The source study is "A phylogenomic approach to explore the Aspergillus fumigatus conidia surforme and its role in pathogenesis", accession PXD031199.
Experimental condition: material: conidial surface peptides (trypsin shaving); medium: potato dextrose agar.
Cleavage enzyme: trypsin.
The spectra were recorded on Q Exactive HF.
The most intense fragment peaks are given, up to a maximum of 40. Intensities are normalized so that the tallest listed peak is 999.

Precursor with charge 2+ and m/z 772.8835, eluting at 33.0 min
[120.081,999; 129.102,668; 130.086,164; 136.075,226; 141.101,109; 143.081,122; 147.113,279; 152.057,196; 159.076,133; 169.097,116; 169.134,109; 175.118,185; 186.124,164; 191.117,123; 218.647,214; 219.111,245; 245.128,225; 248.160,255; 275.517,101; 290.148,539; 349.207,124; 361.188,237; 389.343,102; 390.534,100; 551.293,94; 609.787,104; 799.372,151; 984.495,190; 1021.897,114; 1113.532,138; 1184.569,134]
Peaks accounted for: 147.113 y1+ +K, 248.160 y2+ +T, 349.207 y3+ +T, 799.372 y7+, 984.495 y9+ +GK, 1113.532 y10+ +E, 1184.569 y11+ +A, 143.081 b2+ +AA, 290.148 b3+ +F, 361.188 b4+ +A, 129.102 y1-H2O+, 130.086 y1-NH3+, 186.124 int GK, 191.117 int AF-CO, 219.111 int AF, 120.081 F immonium, 136.075 Y immonium
Possible identities:
#1 AAFAAEGKTEGYTTK [0.99]
Molecular formula: C68H105N17O24 | Neutral mass: 1543.752 Da | Stretches of unproven order: G7-K8, T9-Y12